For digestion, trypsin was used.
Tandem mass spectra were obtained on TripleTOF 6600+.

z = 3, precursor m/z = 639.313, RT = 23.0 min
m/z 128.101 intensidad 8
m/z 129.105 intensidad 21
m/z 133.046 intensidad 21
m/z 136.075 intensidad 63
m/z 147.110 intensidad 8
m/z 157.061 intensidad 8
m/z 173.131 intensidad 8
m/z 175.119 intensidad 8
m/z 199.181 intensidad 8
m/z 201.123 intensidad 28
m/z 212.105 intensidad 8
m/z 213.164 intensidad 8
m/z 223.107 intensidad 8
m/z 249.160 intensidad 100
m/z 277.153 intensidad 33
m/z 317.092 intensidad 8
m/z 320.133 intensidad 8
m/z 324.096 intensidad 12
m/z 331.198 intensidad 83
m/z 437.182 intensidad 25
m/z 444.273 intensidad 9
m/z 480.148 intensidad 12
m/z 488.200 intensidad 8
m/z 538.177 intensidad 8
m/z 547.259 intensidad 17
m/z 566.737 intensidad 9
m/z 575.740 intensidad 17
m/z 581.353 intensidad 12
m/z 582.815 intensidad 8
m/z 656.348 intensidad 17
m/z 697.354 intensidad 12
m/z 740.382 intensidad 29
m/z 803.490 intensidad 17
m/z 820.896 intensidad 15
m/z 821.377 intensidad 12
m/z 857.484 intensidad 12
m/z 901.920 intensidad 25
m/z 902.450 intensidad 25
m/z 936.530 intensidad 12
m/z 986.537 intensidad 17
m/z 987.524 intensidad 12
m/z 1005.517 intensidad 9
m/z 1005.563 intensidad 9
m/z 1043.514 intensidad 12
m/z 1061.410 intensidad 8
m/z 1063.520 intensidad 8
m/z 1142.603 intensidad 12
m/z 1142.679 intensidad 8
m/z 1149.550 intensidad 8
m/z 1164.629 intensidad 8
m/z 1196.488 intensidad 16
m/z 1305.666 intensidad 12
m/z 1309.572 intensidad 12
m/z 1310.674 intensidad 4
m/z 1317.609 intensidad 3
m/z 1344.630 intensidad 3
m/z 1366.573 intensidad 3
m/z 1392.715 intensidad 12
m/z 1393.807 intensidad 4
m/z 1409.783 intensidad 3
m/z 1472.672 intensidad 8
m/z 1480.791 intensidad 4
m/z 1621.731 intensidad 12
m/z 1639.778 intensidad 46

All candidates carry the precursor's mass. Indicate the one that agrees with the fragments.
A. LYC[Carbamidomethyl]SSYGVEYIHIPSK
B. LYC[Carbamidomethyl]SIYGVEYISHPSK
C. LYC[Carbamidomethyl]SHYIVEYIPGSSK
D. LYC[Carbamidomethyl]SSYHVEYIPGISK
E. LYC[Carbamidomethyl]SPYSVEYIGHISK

A, peptide LYC[Carbamidomethyl]SSYGVEYIHIPSK. Ion types: b and y; matched: 14 for A, 8 for B, 7 for C, 10 for D and 7 for E.

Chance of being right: 99%
Fragment assignments:
Imm-Y	136.075
y1	147.110
a2	249.160
b2	277.153
y3	331.198
b3	437.182
y4	444.273
y14+++	547.259
y13++	740.382
y7	857.484
y15++	901.920
y8	986.537
y10	1142.603
y11	1305.666
y12	1392.715
b12	1472.672
y14	1639.778